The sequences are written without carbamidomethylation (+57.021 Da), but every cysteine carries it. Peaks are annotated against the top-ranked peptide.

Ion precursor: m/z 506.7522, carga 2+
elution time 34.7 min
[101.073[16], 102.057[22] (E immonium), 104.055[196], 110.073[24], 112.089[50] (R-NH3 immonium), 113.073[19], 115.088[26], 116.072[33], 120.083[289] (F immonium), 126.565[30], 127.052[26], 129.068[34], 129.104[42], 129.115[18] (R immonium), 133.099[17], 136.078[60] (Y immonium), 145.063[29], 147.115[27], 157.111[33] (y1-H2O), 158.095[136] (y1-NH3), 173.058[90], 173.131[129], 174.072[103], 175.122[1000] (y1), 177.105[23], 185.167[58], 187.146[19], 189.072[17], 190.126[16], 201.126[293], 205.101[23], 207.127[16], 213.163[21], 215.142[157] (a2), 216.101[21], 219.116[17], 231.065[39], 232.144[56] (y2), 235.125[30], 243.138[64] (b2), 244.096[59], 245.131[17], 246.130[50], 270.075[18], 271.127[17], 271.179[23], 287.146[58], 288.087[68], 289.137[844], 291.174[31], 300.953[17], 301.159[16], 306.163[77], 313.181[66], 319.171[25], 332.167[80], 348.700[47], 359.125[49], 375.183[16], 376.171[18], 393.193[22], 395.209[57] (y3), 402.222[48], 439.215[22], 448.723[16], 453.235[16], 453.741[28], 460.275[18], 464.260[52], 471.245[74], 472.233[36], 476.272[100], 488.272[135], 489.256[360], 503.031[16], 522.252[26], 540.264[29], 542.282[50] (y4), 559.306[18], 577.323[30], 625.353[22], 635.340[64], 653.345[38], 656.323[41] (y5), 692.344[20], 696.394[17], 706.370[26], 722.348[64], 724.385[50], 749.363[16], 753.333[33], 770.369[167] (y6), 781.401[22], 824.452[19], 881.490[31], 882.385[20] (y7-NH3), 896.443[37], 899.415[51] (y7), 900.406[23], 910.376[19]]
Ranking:
  LENNFYGR | very high
Mods: none; Chemical formula: C45H65N13O14; Theoretical neutral mass: 1011.4774 Da; Error: +12.3 ppm; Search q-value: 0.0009; Precursor neutral mass: 1011.490 Da; Order not fixed by the main ion series: none

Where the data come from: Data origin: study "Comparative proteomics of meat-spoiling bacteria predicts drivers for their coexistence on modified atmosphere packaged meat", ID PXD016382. Recorded for this sample: material: bacterial cells; medium: meat simulation medium; time: exponential growth phase. The peptides result from digestion with trypsin. Instrument: Q Exactive HF-X (fragmentation by HCD).